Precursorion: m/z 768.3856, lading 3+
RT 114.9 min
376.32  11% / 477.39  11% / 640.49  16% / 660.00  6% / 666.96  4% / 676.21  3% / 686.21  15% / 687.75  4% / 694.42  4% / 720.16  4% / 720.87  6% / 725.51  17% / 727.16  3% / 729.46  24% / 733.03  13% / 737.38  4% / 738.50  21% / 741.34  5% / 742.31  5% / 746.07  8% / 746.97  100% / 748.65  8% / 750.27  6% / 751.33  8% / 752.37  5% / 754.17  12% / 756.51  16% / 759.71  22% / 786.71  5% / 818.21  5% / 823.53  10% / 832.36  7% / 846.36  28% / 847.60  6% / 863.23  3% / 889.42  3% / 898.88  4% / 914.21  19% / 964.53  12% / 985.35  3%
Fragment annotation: 846.36 (b5); 729.46 (y10++); 914.21 (b13++); 640.49 (y3); 964.53 (b14++); 376.32 (y1); 477.39 (y2); 823.53 (b12-H2O++); 751.33 (y4-H2O); 660.00 (b9++); 752.37 (y4-H2O iso1)
First choice: [TMT6plex]-LLTEC[Carbamidomethyl]PPMM[Oxidation]DTEYTK[TMT6plex]
Match confidence: low, 55%
Other candidates: [TMT6plex]-LLTEC[Carbamidomethyl]PPM[Oxidation]MDTEYTK[TMT6plex] (very low, 35%)
The fragments leave the site open.
Protein: Exportin-2 (CSE1L, P55060)
Location: 849-863
Observed mass: 2302.135 Da

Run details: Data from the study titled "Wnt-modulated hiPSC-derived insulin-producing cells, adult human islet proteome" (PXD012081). The sample was taken from Homo sapiens. The sample: run type: fraction series; material: hiPSC-derived pancreatic endocrine cells and adult pancreatic islets (mixed in TMT pool); extract: basic pH reversed-phase peptide fraction. Protease: trypsin. Which instrument and fragmentation? Orbitrap Fusion and CID. Expect fragment mass errors of up to 0.5 m/z.